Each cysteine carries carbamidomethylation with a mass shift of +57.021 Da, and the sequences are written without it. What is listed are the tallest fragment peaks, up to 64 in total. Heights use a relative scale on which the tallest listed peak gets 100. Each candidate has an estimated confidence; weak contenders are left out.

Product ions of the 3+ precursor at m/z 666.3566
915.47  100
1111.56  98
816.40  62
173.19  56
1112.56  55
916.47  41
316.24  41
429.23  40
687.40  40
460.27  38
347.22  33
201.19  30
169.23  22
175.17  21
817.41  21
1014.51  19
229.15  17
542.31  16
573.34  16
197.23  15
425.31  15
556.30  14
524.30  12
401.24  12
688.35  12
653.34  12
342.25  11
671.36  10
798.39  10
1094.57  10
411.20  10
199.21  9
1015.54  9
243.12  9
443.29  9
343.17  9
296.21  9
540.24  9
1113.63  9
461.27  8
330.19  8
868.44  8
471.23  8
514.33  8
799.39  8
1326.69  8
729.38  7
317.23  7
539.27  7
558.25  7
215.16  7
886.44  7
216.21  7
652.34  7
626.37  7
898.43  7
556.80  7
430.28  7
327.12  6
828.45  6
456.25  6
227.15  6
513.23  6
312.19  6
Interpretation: TVDLIESQPVVENLIGDR
Probability correct: 0.99
Mods: none | Error: +0.1 ppm | Explained intensity: 78% | Bond coverage: 14 of 17 | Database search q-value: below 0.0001 | Protein match: Ribosome hibernation promoting factor (hpf, Q10ZL6) | Location: 107-124 | Observed mass: 1996.048 Da | Residues the ladder does not order: T1-V2, S7-Q8, G16-D17
Assigned peaks:
915.47: y8
1111.56: y10
816.40: y7
173.19: a2
1112.56: y10 13C
916.47: y8 13C
316.24: b3
429.23: b4
687.40: y6
460.27: y4
347.22: y3
201.19: b2
175.17: y1
817.41: y7 13C
1014.51: y9
542.31: b5
573.34: y5
524.30: b5-18
401.24: a4
688.35: y6 13C
653.34: b6-18
671.36: b6
798.39: y7-18
1094.57: y10-17
411.20: b4-18
1015.54: y9 13C
443.29: y4-17
461.27: y4 13C
330.19: y3-17
868.44: b8-18
514.33: a5
1326.69: y12
215.16: b4^2
886.44: b8
898.43: y8-17
556.80: y10^2
430.28: b4 13C

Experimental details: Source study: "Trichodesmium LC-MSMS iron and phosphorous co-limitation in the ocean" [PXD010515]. The sample was taken from Trichodesmium erythraeum IMS101. Peptides were produced with trypsin as the protease. MS used: Orbitrap Fusion. The fragment scans are low resolution (about ±0.5 m/z).